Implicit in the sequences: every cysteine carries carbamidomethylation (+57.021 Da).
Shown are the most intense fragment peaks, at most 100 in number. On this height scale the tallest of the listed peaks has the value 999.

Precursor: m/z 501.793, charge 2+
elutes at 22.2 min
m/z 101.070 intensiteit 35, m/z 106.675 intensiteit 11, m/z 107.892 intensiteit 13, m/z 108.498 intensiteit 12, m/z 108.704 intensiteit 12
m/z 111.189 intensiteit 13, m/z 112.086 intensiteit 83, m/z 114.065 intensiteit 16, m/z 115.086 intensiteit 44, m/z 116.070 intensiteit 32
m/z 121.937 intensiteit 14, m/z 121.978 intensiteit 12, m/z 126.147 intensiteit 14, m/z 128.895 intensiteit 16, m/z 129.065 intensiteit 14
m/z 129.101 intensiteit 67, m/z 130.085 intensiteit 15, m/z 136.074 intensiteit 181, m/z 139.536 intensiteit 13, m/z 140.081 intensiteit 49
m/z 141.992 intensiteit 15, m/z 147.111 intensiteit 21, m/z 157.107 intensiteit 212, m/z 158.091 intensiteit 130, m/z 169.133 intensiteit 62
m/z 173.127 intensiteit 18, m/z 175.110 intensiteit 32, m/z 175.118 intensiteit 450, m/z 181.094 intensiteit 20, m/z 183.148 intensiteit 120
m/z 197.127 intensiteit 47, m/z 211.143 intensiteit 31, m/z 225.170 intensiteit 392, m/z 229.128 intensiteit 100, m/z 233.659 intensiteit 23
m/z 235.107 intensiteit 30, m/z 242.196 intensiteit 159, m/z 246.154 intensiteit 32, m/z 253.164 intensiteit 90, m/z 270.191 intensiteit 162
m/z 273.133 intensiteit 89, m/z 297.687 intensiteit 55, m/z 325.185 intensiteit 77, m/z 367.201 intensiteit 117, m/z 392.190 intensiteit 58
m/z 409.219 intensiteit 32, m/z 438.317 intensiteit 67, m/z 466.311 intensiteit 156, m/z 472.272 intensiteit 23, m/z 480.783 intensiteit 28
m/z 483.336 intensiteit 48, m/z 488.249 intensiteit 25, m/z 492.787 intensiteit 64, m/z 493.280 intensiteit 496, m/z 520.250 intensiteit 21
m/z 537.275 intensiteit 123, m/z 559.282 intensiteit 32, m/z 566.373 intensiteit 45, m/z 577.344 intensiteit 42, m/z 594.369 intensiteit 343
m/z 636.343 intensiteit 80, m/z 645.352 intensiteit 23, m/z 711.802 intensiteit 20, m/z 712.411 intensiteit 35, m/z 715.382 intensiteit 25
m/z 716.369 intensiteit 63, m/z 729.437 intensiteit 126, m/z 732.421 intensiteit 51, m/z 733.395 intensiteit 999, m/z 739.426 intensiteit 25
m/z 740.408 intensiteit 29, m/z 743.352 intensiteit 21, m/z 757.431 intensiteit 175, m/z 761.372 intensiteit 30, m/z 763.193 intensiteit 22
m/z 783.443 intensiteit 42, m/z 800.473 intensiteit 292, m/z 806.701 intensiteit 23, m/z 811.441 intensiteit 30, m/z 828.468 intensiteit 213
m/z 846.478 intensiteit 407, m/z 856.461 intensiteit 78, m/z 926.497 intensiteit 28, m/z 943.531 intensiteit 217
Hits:
* RIPVQYAR, secure, 99%
PTMs: none; Calculated monoisotopic mass: 1001.5770 Da; Matched intensity: 79%; Backbone bonds with an ion: 7 of 7; Protein match: Protein translocase subunit SecY (secY, A5FN01); Position in protein: 243-250; Species: Flavobacterium johnsoniae; Observed mass: 1001.571 Da
Marked peaks: y1+ at 175.118, y2+ at 246.154, y3+ at 409.219, y4+ at 537.275, y5+ at 636.343, y6+ at 733.395, y6++ at 367.201, y7+ at 846.478, b2+ at 270.191, b4+ at 466.311, b4++ at 233.659, b5+ at 594.369, b5++ at 297.687, b6+ at 757.431, b7+ at 828.468, y1-H2O+ at 157.107, y1-NH3+ at 158.091, y2-NH3+ at 229.128, y3-NH3+ at 392.190, y4-NH3+ at 520.250, y6-NH3+ at 716.369, b2-NH3+ at 253.164, b5-NH3+ at 577.344, b6-H2O+ at 739.426, b6-NH3+ at 740.408, b7-NH3+ at 811.441, a2+ at 242.196, a4+ at 438.317, a5+ at 566.373, a6+ at 729.437, a7+ at 800.473, precursor-H2O++ at 492.787, precursor-NH3++ at 493.280, internal PV-CO at 169.133, internal IP-CO at 183.148, internal PV at 197.127, internal IP at 211.143, internal YA at 235.107, internal PVQ at 325.185, internal PVQY at 488.249, internal PVQYA at 559.282, immonium Q at 101.070, immonium R-NH3 at 112.086, immonium Y at 136.074

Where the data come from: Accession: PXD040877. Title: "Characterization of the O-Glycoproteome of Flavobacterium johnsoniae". Source organism: Flavobacterium johnsoniae UW101. Sample details: strain: UW101; material: soluble fraction; extract: SDS-PAGE gel bands, trypsin digest. Proteins were digested with trypsin. Instrument = Orbitrap Fusion Lumos.